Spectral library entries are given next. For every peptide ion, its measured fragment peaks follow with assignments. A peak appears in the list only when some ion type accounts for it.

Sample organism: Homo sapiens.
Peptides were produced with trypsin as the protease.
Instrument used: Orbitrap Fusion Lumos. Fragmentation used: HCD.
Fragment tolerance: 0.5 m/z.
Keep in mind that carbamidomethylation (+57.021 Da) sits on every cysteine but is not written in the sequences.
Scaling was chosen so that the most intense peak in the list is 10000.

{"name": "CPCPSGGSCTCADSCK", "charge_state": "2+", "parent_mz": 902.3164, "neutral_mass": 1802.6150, "ions": [[133.01, 6831, "a1"], [147.15, 1727, "y1"], [230.22, 2809, "a2"], [258.09, 5230, "b2"], [394.22, 3519, "y3"], [418.17, 10000, "b3"], [419.09, 2211, "b3 iso1"], [509.08, 3278, "y4"], [693.88, 4428, "y13^2"], [774.00, 5021, "y14^2"], [841.21, 1621, "y7"], [893.56, 2991, "p-H2O^2"], [1088.36, 1964, "y9"], [1202.35, 2184, "y11"], [1203.35, 1366, "y11 iso1"], [1289.41, 1444, "y12"], [1368.53, 1132, "y13-H2O"], [1386.50, 7954, "y13"], [1387.50, 3208, "y13 iso1"]]}
Match confidence: 0.99